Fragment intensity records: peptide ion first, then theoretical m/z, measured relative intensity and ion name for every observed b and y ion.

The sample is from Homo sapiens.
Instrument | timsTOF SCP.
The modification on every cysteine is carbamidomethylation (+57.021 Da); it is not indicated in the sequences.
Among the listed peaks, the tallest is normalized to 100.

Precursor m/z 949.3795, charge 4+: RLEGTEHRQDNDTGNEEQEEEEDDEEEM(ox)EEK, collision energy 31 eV
	405.198,55 y3
	681.276,45 y5
	714.254,100 y11(2+)
	726.335,76 b12(2+)
	810.319,45 y6
	823.406,55 b7
	991.433,77 b17(2+)
	1054.388,16 y8
	1169.415,87 y9
	1371.061,6 b23(2+)

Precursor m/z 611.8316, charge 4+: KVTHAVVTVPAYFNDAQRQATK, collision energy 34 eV
	248.160,72 y2
	269.161,26 b5(2+)
	318.695,89 b6(2+)
	319.198,61 y3
	368.229,64 b7(2+)
	418.753,53 b8(2+)
	447.256,24 y4
	459.244,37 y8(2+)
	466.277,53 b4
	468.287,55 b9(2+)
	516.265,82 y9(2+)
	516.814,11 b10(2+)
	537.314,65 b5
	589.799,44 y10(2+)
	603.357,34 y5
	636.383,46 b6
	671.331,64 y11(2+)
	706.849,73 y12(2+)
	731.416,35 y6
	735.451,26 b7
	755.376,100 y13(2+)
	802.453,25 y7
	804.910,45 y14(2+)
	836.499,30 b8
	855.434,67 y15(2+)
	917.480,25 y8
	935.567,17 b9
	1031.523,26 y9
	1178.591,6 y10
	1341.655,4 y11

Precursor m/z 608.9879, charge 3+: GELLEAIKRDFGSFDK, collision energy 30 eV
	300.155,79 b3
	409.208,44 y3
	413.239,57 b4
	642.341,100 y11(2+)
	700.330,64 y6
	706.862,67 y12(2+)
	726.403,42 b7
	763.404,82 y13(2+)
	819.946,67 y14(2+)

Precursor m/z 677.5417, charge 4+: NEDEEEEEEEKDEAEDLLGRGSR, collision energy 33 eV
	244.093,100 b2
	319.172,60 y3
	323.193,86 y6(2+)
	359.120,59 b3
	379.735,64 y7(2+)
	437.249,80 y8(2+)
	488.162,35 b4
	501.770,43 y9(2+)
	532.295,36 y5
	537.289,41 y10(2+)
	601.810,93 y11(2+)
	617.205,55 b5
	645.379,7 y6
	659.323,99 y12(2+)
	723.371,61 y13(2+)
	746.247,46 b6
	758.463,27 y7
	787.892,61 y14(2+)
	852.413,76 y15(2+)
	873.490,54 y8
	875.290,60 b7
	916.935,52 y16(2+)
	981.456,26 y17(2+)
	1002.533,23 y9
	1045.977,55 y18(2+)

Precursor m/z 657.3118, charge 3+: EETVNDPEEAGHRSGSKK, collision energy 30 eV
	275.208,40 y2
	573.251,57 b5
	641.829,89 y12(2+)
	662.394,76 y6
	699.342,68 y13(2+)
	756.363,69 y14(2+)
	805.898,100 y15(2+)
	856.422,61 y16(2+)

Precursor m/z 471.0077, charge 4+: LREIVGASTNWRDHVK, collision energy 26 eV
	246.181,22 y2
	270.192,27 b2
	383.240,64 y3
	399.235,100 b3
	498.267,30 y4
	512.319,98 b4
	528.273,41 y8(2+)
	571.789,60 y9(2+)
	607.307,35 y10(2+)
	611.388,60 b5
	635.818,90 y11(2+)
	654.368,17 y5
	668.409,40 b6
	685.352,40 y12(2+)
	840.448,33 y6
	954.490,14 y7
	1142.570,14 y9